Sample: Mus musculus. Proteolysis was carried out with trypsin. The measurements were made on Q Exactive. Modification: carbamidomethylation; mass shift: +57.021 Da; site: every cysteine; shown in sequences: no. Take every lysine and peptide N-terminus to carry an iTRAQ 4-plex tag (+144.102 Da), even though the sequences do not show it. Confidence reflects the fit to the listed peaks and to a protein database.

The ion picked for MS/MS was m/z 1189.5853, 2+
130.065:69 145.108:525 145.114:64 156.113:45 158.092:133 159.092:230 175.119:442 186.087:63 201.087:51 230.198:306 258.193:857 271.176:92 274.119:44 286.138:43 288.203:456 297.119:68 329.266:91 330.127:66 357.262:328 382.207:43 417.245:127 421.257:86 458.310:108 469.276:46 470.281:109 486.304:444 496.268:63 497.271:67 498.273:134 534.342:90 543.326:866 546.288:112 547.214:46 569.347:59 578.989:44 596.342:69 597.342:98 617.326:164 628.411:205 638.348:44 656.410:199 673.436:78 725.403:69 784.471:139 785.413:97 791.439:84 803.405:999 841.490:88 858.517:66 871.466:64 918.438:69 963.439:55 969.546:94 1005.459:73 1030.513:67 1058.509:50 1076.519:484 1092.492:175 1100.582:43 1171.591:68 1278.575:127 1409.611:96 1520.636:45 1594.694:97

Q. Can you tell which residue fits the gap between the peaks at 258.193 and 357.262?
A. The separation is 99.069, consistent with valine (V) at residue mass 99.068.

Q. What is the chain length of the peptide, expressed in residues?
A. Its length is 19 residues.

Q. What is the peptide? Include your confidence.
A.
* LVEGLQGQMWSSDWAEELR (confidence 99%)

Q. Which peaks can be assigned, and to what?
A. tag ion (145.11), y1-NH3 (158.09), Imm-W (159.09), y1 (175.12), int QG (186.09), int AE (201.09), a1 (230.20), b1 (258.19), y2-NH3 (271.18), int WS (274.12), int VEG (286.14), y2 (288.20), a2 (329.27), int AEE (330.13), b2 (357.26), y3 (417.25), a3 (458.31), b3 (486.30), b4 (543.33), y4 (546.29), y5 (617.33), a5 (628.41), b5 (656.41), b6 (784.47), y6 (803.41), b7 (841.49), y7 (918.44), b8 (969.55), y8 (1005.46), y9 (1092.49), b9 (1100.58), y10 (1278.58), y11 (1409.61), y12-NH3 (1520.64), y13 (1594.69)

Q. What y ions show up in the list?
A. y1, y2, y3, y4, y5, y6, y7, y8, y9, y10, y11 and y13.

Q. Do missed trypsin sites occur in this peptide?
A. No missed sites.

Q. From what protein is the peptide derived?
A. 2-hydroxyacyl-CoA lyase 2 (Ilvbl, Q8BU33), residues 405 to 423.